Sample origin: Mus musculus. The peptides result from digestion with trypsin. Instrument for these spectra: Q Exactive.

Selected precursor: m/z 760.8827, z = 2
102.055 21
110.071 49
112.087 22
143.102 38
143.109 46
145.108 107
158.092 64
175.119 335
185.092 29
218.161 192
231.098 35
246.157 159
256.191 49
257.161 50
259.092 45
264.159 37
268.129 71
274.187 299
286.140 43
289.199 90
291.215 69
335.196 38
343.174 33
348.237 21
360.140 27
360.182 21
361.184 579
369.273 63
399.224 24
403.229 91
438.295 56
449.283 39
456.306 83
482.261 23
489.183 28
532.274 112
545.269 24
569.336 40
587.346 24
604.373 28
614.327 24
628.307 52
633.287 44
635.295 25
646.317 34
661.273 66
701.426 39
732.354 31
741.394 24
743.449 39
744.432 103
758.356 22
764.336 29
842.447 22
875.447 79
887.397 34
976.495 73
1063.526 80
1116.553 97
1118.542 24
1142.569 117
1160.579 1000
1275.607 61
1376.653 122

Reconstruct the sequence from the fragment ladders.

In neutral form, the 2+ precursor at m/z 760.8827 has a mass of 1519.751 Da.

y series, read from the C-terminus, starting from water plus a proton (19.018):
y1 175.119: +156.101 = R
y2 274.187: +99.068 = V
y3 403.229: +129.042 = E
y4 532.274: +129.045 = E
y ion 875.447: +343.173 = residues not identified by this step
y ion 976.495: +101.048 = T
y ion 1063.526: +87.031 = S
y ion 1160.579: +97.053 = P
y ion 1275.607: +115.028 = D
Final y -> MH+: 245.15 = T with the terminal +144.10

The b-ion series, read from the N-terminus, with a start of 1.007 (one proton):
b1 246.157: +245.150 = T with the terminal +144.10
b2 361.184: +115.027 = D
b4 545.269: +184.085 = possibly P + S
b5 646.317: +101.048 = T
b ion 1118.542: +472.225 = residues not identified by this step
Between the last b ion and the whole peptide (MH+ - H2O): 384.21 = residues not identified by this step

Result: (+144.10)-TDPST[gap 343.173]EEVR, incomplete where a mass is shown.

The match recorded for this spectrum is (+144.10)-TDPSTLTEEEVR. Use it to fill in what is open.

LTE accounts for the 343.173 gap (calc. 343.174).
The whole peptide comes to 1519.749 Da, against 1519.751 measured.

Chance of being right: 99%
What each peak is:
102.055 imm E
112.087 imm R-NH3
145.108 intact tag
158.092 y1-NH3
175.119 y1
185.092 int PS
218.161 a1
231.098 int TE
246.157 b1
257.161 y2-NH3
259.092 int EE
268.129 int PST-H2O
274.187 y2
286.140 int PST
343.174 b2-H2O
360.140 int TEE
361.184 b2
399.224 int PSTL
403.229 y3
489.183 int TEEE
532.274 y4
545.269 b4
628.307 b5-H2O
646.317 b5
741.394 b6-H2O
875.447 y7
976.495 y8
1063.526 y9
1118.542 b9
1142.569 y10-H2O
1160.579 y10
1275.607 y11